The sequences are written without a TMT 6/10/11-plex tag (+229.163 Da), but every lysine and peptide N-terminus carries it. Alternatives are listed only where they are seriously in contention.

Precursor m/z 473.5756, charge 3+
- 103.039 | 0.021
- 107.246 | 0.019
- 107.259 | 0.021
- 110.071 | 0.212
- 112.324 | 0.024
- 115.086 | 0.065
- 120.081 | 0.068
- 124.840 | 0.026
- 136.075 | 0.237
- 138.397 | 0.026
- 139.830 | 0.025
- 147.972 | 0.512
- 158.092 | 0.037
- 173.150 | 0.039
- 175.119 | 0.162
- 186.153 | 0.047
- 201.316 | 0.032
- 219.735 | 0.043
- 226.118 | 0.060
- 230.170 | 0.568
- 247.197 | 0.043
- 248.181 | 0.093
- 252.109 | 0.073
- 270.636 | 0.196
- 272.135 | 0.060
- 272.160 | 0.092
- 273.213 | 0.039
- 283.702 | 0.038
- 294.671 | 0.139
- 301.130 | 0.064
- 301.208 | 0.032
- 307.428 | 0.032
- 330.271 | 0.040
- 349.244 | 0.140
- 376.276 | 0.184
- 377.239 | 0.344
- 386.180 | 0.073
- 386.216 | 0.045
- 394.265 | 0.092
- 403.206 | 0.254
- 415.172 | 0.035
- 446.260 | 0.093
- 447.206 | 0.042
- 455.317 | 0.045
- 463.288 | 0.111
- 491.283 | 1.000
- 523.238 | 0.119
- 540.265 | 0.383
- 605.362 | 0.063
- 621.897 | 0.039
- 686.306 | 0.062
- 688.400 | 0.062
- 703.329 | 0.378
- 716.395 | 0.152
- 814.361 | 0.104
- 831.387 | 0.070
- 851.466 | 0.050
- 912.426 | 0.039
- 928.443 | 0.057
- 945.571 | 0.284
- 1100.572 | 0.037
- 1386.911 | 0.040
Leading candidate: FNPQYHNNR (0.99)
Molecular formula: C60[13C]4H92N19[15N]O17; Share of listed intensity explained: 67%; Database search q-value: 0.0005; Protein match: Spermatosis associated serine rich 2 like (SPATS2L, A0A8P0T9L5); Residues: 597-605; Protein's organism: Canis lupus; Neutral mass: 1417.705 Da
Peak assignments: 110.071 Imm-H, 120.081 Imm-F, 136.075 Imm-Y, 158.092 y1-NH3, 175.119 y1, 226.118 PQ internal, 230.170 tag ion, 252.109 HN internal, 270.636 y4++, 272.135 y2-NH3, 301.130 YH internal, 349.244 a1, 377.239 b1, 386.180 y3-NH3, 403.206 y3, 415.172 YHN internal, 463.288 a2, 491.283 b2, 523.238 y4-NH3, 540.265 y4, 686.306 y5-NH3, 688.400 a4, 703.329 y5, 716.395 b4, 814.361 y6-NH3, 831.387 y6, 928.443 y7

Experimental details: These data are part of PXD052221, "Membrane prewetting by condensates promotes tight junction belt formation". Species sampled: Canis lupus familiaris. Recorded for this sample: strain: MDCK-II. The peptides result from digestion with trypsin. The data come from Orbitrap Fusion Lumos.